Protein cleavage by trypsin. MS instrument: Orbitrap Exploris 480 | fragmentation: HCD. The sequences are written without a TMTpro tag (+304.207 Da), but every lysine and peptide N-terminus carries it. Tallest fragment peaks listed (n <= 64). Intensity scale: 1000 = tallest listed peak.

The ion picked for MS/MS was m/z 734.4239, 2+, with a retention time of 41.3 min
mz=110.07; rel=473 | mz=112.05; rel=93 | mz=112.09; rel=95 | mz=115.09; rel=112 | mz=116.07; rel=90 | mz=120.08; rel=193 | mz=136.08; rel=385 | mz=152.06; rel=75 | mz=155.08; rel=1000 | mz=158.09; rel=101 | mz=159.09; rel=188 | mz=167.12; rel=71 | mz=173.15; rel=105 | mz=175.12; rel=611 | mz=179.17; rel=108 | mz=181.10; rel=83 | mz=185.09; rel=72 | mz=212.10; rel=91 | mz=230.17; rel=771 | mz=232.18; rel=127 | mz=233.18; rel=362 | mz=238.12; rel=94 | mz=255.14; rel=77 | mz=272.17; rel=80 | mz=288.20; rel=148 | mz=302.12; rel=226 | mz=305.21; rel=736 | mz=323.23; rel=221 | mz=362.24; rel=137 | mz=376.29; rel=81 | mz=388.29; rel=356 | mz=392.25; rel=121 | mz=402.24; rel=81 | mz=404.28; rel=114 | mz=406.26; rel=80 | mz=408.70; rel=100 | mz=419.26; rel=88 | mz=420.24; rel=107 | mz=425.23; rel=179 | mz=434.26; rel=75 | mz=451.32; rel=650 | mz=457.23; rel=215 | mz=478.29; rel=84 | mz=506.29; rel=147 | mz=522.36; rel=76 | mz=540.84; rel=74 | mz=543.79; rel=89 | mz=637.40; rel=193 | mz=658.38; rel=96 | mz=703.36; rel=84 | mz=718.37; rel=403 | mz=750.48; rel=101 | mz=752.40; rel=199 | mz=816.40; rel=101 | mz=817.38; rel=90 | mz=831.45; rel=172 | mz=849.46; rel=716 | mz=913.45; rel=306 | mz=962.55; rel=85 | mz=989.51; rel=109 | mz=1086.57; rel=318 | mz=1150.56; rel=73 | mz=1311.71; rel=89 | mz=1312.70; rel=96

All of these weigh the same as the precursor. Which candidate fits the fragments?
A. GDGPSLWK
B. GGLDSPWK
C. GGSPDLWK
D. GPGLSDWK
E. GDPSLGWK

C - GGSPDLWK. Count of matched b and y ions: 7 for A, 5 for B, 9 for C, 5 for D and 4 for E.

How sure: 99%
Peaks accounted for:
305.21 → whole tag
451.32 → y1
718.37 → b5
637.40 → y2
159.09 → immonium W
831.45 → b6
506.29 → b3
362.24 → b1
750.48 → y3
419.26 → b2
962.55 → y5
478.29 → a3